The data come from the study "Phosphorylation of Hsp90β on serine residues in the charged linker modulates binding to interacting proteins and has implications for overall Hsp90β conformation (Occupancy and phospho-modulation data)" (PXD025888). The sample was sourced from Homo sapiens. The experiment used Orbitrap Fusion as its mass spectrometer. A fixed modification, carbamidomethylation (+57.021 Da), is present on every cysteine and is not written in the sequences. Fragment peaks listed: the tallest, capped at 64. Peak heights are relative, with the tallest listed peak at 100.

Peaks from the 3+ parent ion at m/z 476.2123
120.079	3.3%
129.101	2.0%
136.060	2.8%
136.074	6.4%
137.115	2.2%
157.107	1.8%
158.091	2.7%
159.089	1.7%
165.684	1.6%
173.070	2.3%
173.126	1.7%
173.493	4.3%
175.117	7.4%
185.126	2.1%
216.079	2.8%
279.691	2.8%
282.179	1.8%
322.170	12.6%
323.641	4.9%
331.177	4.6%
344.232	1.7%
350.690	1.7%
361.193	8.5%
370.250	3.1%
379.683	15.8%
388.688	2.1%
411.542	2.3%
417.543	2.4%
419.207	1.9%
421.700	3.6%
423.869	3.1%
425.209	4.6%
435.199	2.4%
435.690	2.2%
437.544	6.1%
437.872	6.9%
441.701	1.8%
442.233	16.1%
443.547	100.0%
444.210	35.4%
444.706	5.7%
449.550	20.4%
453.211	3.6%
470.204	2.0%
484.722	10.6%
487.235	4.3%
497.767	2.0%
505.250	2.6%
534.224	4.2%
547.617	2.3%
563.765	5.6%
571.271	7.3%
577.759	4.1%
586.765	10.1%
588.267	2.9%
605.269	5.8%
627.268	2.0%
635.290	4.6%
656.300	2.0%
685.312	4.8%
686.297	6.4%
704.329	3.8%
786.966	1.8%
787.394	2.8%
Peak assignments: 175.117: y1 +R, 361.193: y2 +W, 442.233: b4, 571.271: b5 +E, 686.297: b6 +D, 421.700: b7++ +R, 157.107: y1-H2O, 158.091: y1-NH3, 487.235: y4-H3PO4, 322.170: y5-H3PO4++, 379.683: y6-H3PO4++, 444.210: y7-H3PO4++, 586.765: y10-H3PO4++, 425.209: b4-NH3, 441.701: b8-NH3++, 484.722: b9-H3PO4++, 577.759: b10-H3PO4++, 443.547: p-H3PO4+++, 470.204: p-H2O+++, 159.089: imm(W), 444.706: y7-H3PO4++ iso1
Ranked matches: {"RGLDEDRGS[Phospho]WR": 0.99}
PTMs: phosphorylation on S9
Chemical formula: C55H88N21O22P
Theoretical neutral mass: 1425.6150 Da
Mass error: +0.0 ppm
Explained intensity: 63%
Precursor neutral mass: 1425.615 Da
Order taken from the database: R1-D4, G8-S9